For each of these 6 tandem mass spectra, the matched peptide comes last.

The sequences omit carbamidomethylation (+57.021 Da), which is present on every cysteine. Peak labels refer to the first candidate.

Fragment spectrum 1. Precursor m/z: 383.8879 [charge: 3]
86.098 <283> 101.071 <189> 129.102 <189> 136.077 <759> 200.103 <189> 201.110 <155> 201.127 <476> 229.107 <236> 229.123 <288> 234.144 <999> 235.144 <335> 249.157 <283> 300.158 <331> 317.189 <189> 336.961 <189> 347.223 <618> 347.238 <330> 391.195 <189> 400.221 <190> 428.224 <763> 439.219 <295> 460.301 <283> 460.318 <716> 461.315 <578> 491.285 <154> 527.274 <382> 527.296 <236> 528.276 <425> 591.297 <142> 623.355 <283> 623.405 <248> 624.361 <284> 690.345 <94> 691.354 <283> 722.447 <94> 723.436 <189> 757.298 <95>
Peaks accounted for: y2 = 234.144, y3 = 347.223, y4 = 460.318, y6 = 722.447, b2 = 229.123, b3 = 300.158, b5 = 527.274, b6 = 690.345, y1-H2O = 129.102, a2 = 201.127, internal AQ = 200.103, internal QVY = 391.195, imm L/I = 86.098, imm Q = 101.071, imm Y = 136.077
Call: VEAQVYILSK
Posterior probability: 99%

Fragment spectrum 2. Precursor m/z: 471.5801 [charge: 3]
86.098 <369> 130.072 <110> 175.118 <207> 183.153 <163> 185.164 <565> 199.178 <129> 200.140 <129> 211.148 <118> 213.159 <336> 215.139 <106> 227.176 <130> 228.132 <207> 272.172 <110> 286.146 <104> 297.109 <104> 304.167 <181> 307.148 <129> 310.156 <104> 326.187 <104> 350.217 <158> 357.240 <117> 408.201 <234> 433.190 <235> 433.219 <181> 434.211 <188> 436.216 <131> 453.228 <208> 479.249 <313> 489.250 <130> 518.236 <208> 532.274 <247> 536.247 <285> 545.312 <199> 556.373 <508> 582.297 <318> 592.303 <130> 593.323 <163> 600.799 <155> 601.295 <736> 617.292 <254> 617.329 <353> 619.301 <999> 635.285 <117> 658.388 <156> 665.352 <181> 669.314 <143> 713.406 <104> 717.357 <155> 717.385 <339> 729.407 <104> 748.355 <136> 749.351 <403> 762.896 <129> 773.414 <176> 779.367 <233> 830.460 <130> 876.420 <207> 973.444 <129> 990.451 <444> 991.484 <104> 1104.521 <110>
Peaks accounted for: y1 = 175.118, y2 = 304.167, y4 = 532.274, y5 = 619.301, y5++ = 310.156, y6 = 748.355, y7 = 876.420, y8 = 990.451, y10++ = 600.799, b2 = 213.159, y2-H2O = 286.146, y5-H2O = 601.295, a2 = 185.164, imm L/I = 86.098
Call: LVPLNQESVEER
Posterior probability: 99%

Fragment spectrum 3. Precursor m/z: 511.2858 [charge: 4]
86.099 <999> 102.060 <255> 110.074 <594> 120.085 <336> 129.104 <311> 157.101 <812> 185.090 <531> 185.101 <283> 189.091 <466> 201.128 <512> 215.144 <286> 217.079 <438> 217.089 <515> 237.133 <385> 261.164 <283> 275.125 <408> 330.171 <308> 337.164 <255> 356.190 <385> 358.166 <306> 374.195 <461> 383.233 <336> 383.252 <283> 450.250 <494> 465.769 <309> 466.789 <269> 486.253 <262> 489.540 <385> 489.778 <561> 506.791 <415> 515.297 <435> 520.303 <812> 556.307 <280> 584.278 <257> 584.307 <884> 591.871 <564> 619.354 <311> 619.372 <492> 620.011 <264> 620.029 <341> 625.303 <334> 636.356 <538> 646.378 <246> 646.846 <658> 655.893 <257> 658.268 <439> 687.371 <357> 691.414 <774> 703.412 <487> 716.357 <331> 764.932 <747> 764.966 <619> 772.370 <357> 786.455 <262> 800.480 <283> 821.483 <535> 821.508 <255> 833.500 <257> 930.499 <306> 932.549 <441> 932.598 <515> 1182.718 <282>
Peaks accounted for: y3 = 383.233, y4 = 520.303, y5 = 619.372, y7 = 833.500, y8 = 932.549, y8++ = 466.789, y10 = 1182.718, y11++ = 655.893, y12++ = 691.414, y13++ = 764.932, y14++ = 821.483, y16+++ = 620.011, b2 = 185.090, b12-H2O++ = 646.846, parent-H2O++++ = 506.791, internal AQH = 337.164, internal VHH = 374.195, imm L/I = 86.099, imm H = 110.074
Call: SPSELFAQHIVTIVHHVK
Posterior probability: 99%

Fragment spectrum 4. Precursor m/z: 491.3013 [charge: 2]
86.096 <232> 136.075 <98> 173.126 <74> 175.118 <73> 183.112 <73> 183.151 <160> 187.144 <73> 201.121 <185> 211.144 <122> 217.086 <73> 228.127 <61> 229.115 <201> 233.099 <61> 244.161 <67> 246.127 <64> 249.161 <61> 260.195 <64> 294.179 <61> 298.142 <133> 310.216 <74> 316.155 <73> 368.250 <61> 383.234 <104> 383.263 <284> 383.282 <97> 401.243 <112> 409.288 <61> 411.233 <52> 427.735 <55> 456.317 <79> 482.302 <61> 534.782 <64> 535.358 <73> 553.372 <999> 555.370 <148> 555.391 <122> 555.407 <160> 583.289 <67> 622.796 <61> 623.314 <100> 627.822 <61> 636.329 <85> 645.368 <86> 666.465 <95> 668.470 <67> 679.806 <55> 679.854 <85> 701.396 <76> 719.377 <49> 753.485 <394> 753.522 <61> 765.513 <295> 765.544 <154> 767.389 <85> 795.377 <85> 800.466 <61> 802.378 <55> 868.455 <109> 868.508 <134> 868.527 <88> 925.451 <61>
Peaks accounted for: y2 = 260.195, y4 = 456.317, y5 = 553.372, y6 = 666.465, y7 = 753.485, y8 = 868.508, b2 = 229.115, b3 = 316.155, b3-H2O = 298.142, a2 = 201.121, parent-H2O++ = 482.302, internal PPV = 294.179, imm L/I = 86.096
Call: LDSLPPVIK
Posterior probability: 99%

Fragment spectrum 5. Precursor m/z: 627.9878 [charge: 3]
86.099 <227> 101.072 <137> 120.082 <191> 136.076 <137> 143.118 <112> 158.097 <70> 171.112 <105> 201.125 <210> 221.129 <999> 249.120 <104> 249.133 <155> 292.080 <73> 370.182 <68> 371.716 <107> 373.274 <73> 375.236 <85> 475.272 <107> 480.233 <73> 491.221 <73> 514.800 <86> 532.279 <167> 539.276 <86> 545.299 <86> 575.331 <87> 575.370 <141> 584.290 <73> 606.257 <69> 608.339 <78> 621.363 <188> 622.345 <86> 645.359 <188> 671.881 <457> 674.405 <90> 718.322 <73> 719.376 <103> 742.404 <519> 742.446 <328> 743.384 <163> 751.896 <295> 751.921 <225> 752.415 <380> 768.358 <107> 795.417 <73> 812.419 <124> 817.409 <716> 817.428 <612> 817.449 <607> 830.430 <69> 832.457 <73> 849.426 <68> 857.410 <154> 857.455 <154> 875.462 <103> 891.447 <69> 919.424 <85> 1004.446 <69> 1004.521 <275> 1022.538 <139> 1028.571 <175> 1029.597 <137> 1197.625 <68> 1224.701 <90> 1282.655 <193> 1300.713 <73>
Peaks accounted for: y3 = 375.236, y9 = 1028.571, y9++ = 514.800, y11++ = 621.363, y12++ = 671.881, y13++ = 751.896, y14++ = 817.428, b2 = 249.120, y11-NH3 = 1224.701, y13-NH3++ = 743.384, a2 = 221.129, imm L/I = 86.099, imm F = 120.082
Call: TFMCTGRPGWLTVSLR
Posterior probability: 90%

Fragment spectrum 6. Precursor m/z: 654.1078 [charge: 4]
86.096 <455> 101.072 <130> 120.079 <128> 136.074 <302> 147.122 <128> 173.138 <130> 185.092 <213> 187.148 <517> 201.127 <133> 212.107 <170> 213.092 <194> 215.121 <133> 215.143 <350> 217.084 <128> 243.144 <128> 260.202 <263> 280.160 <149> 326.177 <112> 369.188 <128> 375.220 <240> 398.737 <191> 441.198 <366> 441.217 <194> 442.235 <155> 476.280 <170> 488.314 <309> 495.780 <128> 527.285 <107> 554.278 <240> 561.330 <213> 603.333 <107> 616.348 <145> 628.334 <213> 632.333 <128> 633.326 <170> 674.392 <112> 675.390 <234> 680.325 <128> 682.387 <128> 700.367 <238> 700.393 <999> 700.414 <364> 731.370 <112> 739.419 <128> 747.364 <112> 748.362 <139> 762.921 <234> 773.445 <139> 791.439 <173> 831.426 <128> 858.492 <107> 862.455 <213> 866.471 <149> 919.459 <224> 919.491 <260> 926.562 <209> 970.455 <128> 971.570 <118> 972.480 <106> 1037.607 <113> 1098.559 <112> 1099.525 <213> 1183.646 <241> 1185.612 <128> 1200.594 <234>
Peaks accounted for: y2 = 260.202, y3 = 375.220, y4 = 488.314, y5 = 603.333, y6 = 700.393, y8 = 926.562, b2 = 215.143, b10 = 1200.594, b13++ = 762.921, y6-H2O = 682.387, a2 = 187.148, internal PDID = 441.198, imm L/I = 86.096, imm Q = 101.072, imm Y = 136.074
Call: TLVQNNCLTRPNIYLIPDIDLK
Posterior probability: 90%

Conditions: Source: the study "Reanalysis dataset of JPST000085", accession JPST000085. Species: Homo sapiens. Protein cleavage by trypsin. Source instrument: TripleTOF 5600.